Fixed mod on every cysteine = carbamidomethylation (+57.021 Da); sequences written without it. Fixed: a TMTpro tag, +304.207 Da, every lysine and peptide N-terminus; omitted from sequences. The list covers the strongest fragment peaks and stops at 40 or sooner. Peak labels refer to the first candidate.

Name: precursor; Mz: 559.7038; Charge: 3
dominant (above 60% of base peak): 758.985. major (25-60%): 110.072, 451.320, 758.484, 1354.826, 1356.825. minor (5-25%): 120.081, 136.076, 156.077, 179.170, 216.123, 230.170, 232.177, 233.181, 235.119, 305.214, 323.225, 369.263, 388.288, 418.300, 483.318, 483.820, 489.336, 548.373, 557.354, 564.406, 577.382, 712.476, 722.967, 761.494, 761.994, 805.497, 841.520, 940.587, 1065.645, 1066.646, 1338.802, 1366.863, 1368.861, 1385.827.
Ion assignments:
y1 +K: 451.320
y2 +L: 564.406
y6: 940.587
b1(2+) +K: 369.263
b4(2+) +AAS: 483.820
b5(2+) +F: 557.354
immonium F: 120.081
tag ion: 305.214
Candidate: KAASFLK
Assignment confidence: fairly confident
Other candidates: none in contention
Modified residues: only the fixed ones; Molecular formula: C60[13C]21H136N12[15N]6O18; Precursor error: +5.3 ppm; Share of listed intensity explained: 17%; Bonds covered: 4 of 6; Protein's organism: Homo sapiens; Measured neutral mass: 1676.090 Da

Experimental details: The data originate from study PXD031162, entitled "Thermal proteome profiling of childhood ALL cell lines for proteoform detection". This sample is of Homo sapiens origin. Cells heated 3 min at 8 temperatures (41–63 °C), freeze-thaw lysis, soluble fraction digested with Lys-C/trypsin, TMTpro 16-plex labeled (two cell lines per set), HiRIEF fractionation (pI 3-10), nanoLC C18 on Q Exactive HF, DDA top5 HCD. Conditions of this sample: material: cells; health: childhood B cell precursor acute lymphoblastic leukemia; extract: soluble protein after heat treatment; fraction: 55. Protein cleavage by trypsin. Instrument: Q Exactive HF; fragmentation: HCD.